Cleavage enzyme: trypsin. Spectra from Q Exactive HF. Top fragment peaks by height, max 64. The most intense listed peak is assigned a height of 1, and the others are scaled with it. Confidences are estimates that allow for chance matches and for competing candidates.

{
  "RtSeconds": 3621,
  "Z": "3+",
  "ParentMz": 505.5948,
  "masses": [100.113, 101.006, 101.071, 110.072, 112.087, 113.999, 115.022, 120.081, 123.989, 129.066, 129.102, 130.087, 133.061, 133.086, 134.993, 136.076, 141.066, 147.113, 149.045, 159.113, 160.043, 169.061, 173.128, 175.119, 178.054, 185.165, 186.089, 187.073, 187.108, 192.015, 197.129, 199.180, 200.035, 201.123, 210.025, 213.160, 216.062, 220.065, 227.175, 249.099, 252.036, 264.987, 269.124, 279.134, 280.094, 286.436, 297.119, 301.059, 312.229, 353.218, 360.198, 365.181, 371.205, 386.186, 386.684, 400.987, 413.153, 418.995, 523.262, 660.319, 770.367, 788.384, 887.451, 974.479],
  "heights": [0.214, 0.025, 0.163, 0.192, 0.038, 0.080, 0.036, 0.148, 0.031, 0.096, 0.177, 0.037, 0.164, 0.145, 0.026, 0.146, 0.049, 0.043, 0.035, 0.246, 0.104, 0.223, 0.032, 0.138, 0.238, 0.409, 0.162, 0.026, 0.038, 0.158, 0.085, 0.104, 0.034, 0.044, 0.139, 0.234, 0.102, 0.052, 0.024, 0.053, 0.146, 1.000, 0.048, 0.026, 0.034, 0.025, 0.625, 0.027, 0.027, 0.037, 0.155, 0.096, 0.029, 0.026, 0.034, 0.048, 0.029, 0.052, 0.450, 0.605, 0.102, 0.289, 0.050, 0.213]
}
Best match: EGQLISVQHYGQR (99%)
PTMs: none; Chemical formula: C65H103N21O21; Calculated mass: 1513.7637 Da; Share of listed intensity explained: 39%; Backbone bonds with an ion: 8 of 12; Precursor neutral mass: 1513.763 Da; Specificity: one end was not made by the enzyme; Stretches of unproven order: E1-G2, Q3-I5, G11-Q12
Explained peaks: y1 175.119 | y3 360.198 | y4 523.262 | y5 660.319 | y6 788.384 | y7 887.451 | y8 974.479 | b2 187.073 | y6-NH3^2 386.186 | b2-H2O 169.061 | b3-H2O 297.119 | imm. Q 101.071 | imm. H 110.072 | imm. R-NH3 112.087 | imm. Y 136.076